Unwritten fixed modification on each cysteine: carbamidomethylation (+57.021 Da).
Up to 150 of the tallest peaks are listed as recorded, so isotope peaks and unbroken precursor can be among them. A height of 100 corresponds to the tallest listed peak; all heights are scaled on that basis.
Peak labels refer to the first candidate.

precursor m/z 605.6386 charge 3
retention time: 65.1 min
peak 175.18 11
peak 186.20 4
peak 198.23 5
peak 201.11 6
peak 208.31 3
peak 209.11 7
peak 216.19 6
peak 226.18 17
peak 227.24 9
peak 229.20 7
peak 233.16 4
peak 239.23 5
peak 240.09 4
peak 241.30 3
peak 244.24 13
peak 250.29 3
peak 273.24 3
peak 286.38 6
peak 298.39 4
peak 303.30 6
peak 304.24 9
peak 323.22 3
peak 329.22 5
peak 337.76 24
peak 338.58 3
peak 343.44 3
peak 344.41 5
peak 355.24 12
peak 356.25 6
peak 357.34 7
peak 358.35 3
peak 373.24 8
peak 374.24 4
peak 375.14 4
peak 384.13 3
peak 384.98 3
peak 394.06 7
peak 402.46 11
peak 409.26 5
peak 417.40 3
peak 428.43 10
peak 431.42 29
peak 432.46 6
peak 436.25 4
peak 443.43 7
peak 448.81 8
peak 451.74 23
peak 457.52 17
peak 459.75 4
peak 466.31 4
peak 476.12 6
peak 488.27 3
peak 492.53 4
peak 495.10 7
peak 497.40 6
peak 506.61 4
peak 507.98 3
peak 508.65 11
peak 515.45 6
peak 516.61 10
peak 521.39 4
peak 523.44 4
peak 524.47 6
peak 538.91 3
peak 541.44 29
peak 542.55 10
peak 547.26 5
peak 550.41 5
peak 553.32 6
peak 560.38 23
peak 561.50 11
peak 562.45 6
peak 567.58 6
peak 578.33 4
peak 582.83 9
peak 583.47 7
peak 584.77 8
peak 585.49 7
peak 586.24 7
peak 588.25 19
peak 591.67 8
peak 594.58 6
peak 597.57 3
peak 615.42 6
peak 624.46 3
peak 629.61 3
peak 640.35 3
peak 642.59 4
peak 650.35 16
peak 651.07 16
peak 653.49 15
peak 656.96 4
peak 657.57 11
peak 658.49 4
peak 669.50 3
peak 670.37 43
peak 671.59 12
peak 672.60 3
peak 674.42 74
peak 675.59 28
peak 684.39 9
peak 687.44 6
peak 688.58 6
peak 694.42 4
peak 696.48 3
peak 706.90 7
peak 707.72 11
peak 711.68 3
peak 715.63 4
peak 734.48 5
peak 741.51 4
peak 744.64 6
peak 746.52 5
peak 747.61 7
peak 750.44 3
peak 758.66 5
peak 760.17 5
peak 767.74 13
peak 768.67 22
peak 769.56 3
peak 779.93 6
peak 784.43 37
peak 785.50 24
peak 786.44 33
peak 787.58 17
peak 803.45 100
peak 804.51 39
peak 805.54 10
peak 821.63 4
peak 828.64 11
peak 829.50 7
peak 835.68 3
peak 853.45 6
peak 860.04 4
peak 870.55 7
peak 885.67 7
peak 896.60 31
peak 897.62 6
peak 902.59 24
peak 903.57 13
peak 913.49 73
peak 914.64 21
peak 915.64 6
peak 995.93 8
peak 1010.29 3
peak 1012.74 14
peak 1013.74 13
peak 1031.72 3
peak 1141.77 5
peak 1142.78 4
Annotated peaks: [(175.18, "y1+ +R"), (303.30, "y2+ +K"), (431.42, "y3+ +Q"), (560.38, "y4+ +E"), (674.42, "y5+ +N"), (337.76, "y5++"), (803.45, "y6+ +E"), (402.46, "y6++"), (902.59, "y7+ +V"), (451.74, "y7++"), (516.61, "y8++ +E"), (541.44, "b4+"), (670.37, "b5+ +E"), (784.43, "b6+ +N"), (913.49, "b7+ +E"), (457.52, "b7++"), (786.44, "y6-NH3+"), (432.46, "y3+ isotope"), (542.55, "b4+ isotope"), (561.50, "y4+ isotope"), (675.59, "y5+ isotope"), (785.50, "b6+ isotope"), (787.58, "y6-NH3+ isotope"), (804.51, "y6+ isotope"), (903.57, "y7+ isotope"), (914.64, "b7+ isotope")]
Potential peptides:
#1 (+43.01)-VRELENEVENEQKR	0.80

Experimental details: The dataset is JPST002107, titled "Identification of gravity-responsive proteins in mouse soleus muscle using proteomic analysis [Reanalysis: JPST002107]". The sample under study is from Mus musculus. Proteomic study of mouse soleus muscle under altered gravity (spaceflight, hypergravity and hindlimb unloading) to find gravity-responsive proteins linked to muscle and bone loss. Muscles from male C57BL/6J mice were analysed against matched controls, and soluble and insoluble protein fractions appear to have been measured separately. The protein sample was treated with trypsin for digestion. Instrument: LTQ Orbitrap Elite, CID. Fragment masses are of low resolution, good to about 0.5 m/z.